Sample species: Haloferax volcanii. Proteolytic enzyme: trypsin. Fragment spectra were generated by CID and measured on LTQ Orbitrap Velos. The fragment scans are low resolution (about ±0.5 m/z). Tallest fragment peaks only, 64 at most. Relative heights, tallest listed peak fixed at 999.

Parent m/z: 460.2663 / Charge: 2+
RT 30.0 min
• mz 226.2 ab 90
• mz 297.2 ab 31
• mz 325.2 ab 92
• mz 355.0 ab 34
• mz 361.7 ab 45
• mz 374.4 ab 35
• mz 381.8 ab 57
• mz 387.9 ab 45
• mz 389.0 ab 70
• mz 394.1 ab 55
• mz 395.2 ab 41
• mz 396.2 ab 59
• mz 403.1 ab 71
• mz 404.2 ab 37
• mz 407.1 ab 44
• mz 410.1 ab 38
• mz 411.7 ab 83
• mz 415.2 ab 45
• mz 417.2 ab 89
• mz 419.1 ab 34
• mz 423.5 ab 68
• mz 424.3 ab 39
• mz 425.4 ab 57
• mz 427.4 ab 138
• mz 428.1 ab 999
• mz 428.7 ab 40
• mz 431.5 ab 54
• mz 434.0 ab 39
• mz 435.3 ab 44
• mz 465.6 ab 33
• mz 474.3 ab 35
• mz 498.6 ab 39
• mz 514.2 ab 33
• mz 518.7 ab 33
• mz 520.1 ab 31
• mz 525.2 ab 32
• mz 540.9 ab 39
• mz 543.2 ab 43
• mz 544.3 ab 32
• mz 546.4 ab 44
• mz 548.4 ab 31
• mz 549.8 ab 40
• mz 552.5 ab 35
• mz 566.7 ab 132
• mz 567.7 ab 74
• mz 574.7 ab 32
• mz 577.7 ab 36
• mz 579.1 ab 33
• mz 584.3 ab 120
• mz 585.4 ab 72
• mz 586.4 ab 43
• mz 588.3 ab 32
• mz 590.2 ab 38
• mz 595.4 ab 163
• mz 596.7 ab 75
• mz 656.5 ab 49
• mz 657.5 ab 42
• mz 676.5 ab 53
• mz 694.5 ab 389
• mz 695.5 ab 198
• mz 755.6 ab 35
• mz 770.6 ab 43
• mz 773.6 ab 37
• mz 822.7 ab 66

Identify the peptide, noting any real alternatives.
PKVAETFK, very strong

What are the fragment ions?
* 226.2 = b2
* 297.2 = a3
* 325.2 = b3
* 396.2 = b4
* 411.7 = y7^2
* 525.2 = b5
* 595.4 = y5
* 676.5 = y6-18
* 694.5 = y6
* 695.5 = y6+i
* 773.6 = b7

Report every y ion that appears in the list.
y5, y6 and y7.

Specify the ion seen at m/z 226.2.
The ion observed at m/z 226.2 is b2. It represents the first 2 residues (PK), charge 1+.

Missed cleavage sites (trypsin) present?
After K2; 1 in total.

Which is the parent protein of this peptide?
Elongation factor 1-alpha (tuf, A0A6C0USX6), residues 311 to 318 (shared; other genes: 1).